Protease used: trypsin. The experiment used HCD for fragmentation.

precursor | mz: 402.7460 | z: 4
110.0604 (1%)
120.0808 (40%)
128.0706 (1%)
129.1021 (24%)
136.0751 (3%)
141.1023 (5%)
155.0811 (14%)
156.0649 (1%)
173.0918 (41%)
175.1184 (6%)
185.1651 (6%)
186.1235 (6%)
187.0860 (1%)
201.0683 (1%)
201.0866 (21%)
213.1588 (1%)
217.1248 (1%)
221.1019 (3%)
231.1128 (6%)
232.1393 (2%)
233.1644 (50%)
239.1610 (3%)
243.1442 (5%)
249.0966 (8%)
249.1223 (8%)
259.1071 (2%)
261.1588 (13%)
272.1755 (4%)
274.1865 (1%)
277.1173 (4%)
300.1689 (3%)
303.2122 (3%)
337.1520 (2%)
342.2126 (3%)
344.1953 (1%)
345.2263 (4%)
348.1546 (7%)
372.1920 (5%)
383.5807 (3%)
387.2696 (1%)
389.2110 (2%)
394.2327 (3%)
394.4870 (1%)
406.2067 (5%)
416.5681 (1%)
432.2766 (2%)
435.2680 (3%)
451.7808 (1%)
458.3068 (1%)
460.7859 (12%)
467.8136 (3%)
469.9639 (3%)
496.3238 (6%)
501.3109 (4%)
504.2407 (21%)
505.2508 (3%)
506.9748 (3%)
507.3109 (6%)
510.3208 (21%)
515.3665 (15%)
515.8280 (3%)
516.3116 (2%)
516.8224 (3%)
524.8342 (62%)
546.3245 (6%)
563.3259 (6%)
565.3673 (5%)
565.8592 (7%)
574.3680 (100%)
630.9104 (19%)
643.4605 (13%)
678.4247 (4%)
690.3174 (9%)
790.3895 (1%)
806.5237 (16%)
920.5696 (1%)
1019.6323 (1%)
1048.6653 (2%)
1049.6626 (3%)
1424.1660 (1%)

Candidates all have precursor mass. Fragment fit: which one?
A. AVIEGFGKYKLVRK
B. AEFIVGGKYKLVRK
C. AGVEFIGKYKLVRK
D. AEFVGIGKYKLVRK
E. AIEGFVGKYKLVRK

Choice B (AEFIVGGKYKLVRK). Matching the b and y ions to the spectrum gives 6 for A, 13 for B, 7 for C, 11 for D and 7 for E.

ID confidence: 0.99
Assignments:
mz,ion
120.0808,imm. F
129.1021,y1-H2O
136.0751,imm. Y
173.0918,a2
185.1651,int(IV-CO)
186.1235,int(GK)
201.0866,b2
213.1588,int(IV)
233.1644,int(FI-CO)
243.1442,int(GGK)
249.1223,int(EF-CO)
259.1071,int(EF-H2O)
261.1588,int(FI)
277.1173,int(EF)
303.2122,y2
342.2126,int(VGGK)
348.1546,b3
406.2067,int(GGKY)
467.8136,y7 2+
469.9639,y12 3+
496.3238,y8 2+
515.3665,y4
524.8342,y9 2+
565.8592,y10-NH3 2+
574.3680,y10 2+
630.9104,y11 2+
643.4605,y5
806.5237,y6
1048.6653,y9
1049.6626,y9 isotope